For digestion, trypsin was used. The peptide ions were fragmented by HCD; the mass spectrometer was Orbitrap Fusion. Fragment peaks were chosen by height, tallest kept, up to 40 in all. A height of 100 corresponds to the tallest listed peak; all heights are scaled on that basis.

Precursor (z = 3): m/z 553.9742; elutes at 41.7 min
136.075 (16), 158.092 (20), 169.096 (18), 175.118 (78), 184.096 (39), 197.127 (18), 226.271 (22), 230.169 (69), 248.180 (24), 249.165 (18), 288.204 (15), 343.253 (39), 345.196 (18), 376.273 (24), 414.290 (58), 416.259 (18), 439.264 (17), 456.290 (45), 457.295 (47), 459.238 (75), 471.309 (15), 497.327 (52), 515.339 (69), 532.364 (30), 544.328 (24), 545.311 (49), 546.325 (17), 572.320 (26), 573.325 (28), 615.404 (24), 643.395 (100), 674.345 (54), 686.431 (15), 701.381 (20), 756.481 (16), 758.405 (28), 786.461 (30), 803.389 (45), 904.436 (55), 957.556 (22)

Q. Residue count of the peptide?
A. A total of 12 residues.

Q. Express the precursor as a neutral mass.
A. Neutral mass = 3 × (m/z − 1.00728) = 1658.901 Da.

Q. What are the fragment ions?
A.
- 175.12: y(1)
- 288.20: y(2)
- 416.26: y(3)
- 674.35: y(5)
- 803.39: y(6)
- 904.44: y(7)
- 343.25: b(1)
- 414.29: b(2)
- 515.34: b(3)
- 643.40: b(4)
- 756.48: b(5)
- 158.09: y(1)-17
- 497.33: b(3)-18
- 615.40: a(4)
- 230.17: intact tag

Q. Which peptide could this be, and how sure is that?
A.
- (tmt)-LATQLTEEEQIR [secure, 99%]

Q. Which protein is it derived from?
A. RING finger protein 11 (RNF11, Q9Y3C5), residues 58 to 69.

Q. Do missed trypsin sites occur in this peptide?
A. Missed cleavages: none.

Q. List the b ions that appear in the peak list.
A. b1, b2, b3, b4 and b5.